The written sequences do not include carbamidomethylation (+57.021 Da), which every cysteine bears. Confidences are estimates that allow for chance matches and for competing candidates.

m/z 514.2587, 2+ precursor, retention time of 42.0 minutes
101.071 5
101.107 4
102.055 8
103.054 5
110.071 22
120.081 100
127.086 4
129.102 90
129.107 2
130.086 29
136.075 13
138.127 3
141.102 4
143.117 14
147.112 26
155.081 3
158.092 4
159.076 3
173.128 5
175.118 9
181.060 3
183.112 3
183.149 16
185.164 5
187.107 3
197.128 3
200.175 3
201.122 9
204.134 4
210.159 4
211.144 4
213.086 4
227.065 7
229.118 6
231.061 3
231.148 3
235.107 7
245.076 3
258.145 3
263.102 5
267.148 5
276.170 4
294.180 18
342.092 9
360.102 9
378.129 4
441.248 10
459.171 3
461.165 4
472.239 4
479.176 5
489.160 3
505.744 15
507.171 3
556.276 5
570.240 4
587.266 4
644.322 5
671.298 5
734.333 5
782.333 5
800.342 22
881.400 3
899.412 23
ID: KVEDDFFK
Probability correct: 99%
Other possibilities: nothing close
Mods: none | Precursor error: +0.6 ppm | Bond coverage: 7 of 7 | Protein match: Bm12899, isoform a (Bm12899, A0A1I9G5Y9) | Protein's organism: Brugia malayi | Neutral mass: 1026.503 Da | Order not shown by the fragments: none
Explained peaks:
147.112 → y1
294.180 → y2
441.248 → y3
556.276 → y4
671.298 → y5
800.342 → y6
899.412 → y7
472.239 → b4
587.266 → b5
734.333 → b6
881.400 → b7
129.102 → y1-H2O
130.086 → y1-NH3
276.170 → y2-H2O
782.333 → y6-H2O
210.159 → b2-H2O
211.144 → b2-NH3
570.240 → b5-NH3
101.107 → a1
200.175 → a2
505.744 → precursor-NH3^2+
201.122 → int. VE-CO
227.065 → int. ED-H2O
229.118 → int. VE
231.061 → int. DD
235.107 → int. DF-CO
245.076 → int. ED
263.102 → int. DF
342.092 → int. EDD-H2O
360.102 → int. EDD
378.129 → int. DDF
459.171 → int. VEDD
507.171 → int. EDDF
102.055 → imm E
120.081 → imm F

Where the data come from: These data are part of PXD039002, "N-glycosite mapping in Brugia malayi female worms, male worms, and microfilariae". The sample originates from Brugia malayi. The protease here was trypsin. Instrument = Q Exactive; fragmentation = HCD.